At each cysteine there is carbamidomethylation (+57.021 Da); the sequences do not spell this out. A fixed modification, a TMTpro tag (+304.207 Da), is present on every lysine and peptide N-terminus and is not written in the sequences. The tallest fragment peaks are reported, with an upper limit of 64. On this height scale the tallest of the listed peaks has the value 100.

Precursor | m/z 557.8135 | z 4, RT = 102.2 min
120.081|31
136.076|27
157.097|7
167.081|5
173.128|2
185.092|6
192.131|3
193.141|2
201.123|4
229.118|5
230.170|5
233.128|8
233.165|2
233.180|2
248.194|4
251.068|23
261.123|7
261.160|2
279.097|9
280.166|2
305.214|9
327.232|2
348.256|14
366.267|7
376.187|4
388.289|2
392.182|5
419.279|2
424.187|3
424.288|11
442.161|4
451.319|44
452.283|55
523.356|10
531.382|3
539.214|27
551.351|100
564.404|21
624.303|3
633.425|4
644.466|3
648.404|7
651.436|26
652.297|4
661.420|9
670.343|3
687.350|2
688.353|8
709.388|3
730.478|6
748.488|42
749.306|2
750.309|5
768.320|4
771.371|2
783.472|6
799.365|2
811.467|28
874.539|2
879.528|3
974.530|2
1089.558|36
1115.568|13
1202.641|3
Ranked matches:
  FVPYYDLFMPSLK (0.99)
Precursor error: +0.0 ppm
Bonds covered: 12 of 12
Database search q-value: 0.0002
Observed mass: 2227.225 Da
Matched peaks:
120.081  imm F
136.076  imm Y
157.097  internal PS-CO
167.081  internal PS-H2O
173.128  internal SL-CO
185.092  internal PS
201.123  internal SL
229.118  internal DL
233.128  internal PY-CO
233.165  internal LF-CO
261.123  internal PY
261.160  internal LF
279.097  internal YD
305.214  tag ion
376.187  internal DLF
392.182  internal YDL
424.187  internal PYY
424.288  a_1
442.161  internal YYD
451.319  y_1
452.283  b_1
523.356  a_2
539.214  internal PYYD
551.351  b_2
564.404  y_2
633.425  y_3-H2O
648.404  b_3
651.436  y_3
652.297  internal PYYDL
709.388  y_9++
730.478  y_4-H2O
748.488  y_4
783.472  a_4
799.365  internal PYYDLF
811.467  b_4
879.528  y_5
974.530  b_5
1089.558  b_6
1202.641  b_7

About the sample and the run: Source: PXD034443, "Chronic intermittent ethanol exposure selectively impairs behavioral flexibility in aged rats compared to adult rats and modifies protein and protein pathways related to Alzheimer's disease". Derived from Rattus norvegicus. Proteins were cut into peptides with trypsin. MS instrument: Q Exactive HF.